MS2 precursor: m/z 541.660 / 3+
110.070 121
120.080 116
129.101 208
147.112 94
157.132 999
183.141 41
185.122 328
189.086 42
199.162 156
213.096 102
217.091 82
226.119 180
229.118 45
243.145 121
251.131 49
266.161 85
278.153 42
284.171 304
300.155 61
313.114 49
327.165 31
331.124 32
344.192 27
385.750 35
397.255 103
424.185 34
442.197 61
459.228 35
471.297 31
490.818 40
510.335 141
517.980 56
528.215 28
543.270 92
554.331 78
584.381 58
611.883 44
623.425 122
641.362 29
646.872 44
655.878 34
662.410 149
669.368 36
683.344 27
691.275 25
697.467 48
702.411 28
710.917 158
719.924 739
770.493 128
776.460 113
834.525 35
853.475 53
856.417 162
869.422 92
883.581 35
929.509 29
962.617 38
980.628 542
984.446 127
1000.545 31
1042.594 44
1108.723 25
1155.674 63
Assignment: ALDTNKPIFLLIHK, very strong
Theoretical neutral mass: 1621.9556 Da
Backbone bonds with an ion: 13 of 13
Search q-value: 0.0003
Source protein: Thioredoxin domain-containing protein (HPBE_LOCUS20885, A0A183GEU8)
Residues: 56-69
Species: Heligmosomoides polygyrus
Neutral mass: 1621.958 Da
Order not shown by the fragments: none
Fragment ions: y1 147.112; y2 284.171; y3 397.255; y4 510.335; y5 623.425; y6 770.493; y6^2 385.750; y7 883.581; y8 980.628; y8^2 490.818; y9 1108.723; y10^2 611.883; y11^2 662.410; y12^2 719.924; y13^2 776.460; y13^3 517.980; b3 300.155; b8 853.475; b9 1000.545; y1-H2O 129.101; y2-H2O 266.161; y12-H2O^2 710.917; a2 157.132; internal LD 229.118; internal NK 243.145; internal DTN-H2O 313.114; internal DTN 331.124; internal TNK 344.192; internal PIFL 471.297; internal PIFLL 584.381; internal PIFLLI 697.467; immonium H 110.070; immonium F 120.080

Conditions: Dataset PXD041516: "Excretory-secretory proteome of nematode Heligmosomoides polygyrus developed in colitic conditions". Species: Heligmosomoides polygyrus bakeri. Recorded for this sample: material: excretory-secretory products; time: L4 stage (6 days post infection). Proteins were proteolysed with trypsin. For these measurements the instrument was LTQ Orbitrap Elite.